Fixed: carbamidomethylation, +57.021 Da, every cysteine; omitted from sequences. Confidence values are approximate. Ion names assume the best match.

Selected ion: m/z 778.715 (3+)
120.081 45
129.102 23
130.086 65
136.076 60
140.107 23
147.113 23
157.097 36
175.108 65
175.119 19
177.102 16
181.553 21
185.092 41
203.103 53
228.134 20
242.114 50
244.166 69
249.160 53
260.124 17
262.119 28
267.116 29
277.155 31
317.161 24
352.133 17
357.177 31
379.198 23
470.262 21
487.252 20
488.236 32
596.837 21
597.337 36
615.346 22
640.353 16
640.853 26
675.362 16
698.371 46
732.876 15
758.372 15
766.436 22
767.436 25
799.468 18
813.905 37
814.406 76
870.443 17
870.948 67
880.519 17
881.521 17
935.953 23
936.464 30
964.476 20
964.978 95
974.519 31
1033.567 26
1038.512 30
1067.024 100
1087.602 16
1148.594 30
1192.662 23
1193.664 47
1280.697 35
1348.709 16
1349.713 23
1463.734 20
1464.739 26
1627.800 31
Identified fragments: 147.11: y1, 244.17: y2, 487.25: y4, 615.35: y5, 799.47: y6, 1033.57: y8, 1148.59: y9, 1348.71: y11, 1463.73: y12, 813.91: y13++, 870.44: y14++, 964.48: y16++, 203.10: b2, 260.12: b3, 129.10: y1-H2O, 130.09: y1-NH3, 597.34: y5-H2O, 185.09: b2-H2O, 242.11: b3-H2O, 175.11: a2, 262.12: int(GFG), 120.08: F immonium, 136.08: Y immonium, 1349.71: y11 isotope, 1464.74: y12 isotope
Peptide matches:
1) TTGFGMIYDSLDYAK[Propionyl]KNEPK, 0.85
2) other, 0.15
Chemical formula: C105H160N24O34S
Calculated mass: 2333.1249 Da
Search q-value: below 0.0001
Protein match: Small ribosomal subunit protein eS24 (RPS24, P62847)
Location: 69-88
Order taken from the database: G5-M6, S10-L11, Y13-A14, N17-E18

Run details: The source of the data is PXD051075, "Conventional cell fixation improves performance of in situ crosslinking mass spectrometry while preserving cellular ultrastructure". The study's record names Escherichia coli and Homo sapiens. The sample: strain: A549; material: cells; treatment: no fixation; dose: 1 mM labeling reagent; time: 30 min labeling; medium: Ham's F-12K with 10% FBS. The digestion used trypsin. Spectra were acquired by HCD fragmentation; the instrument was Orbitrap Eclipse.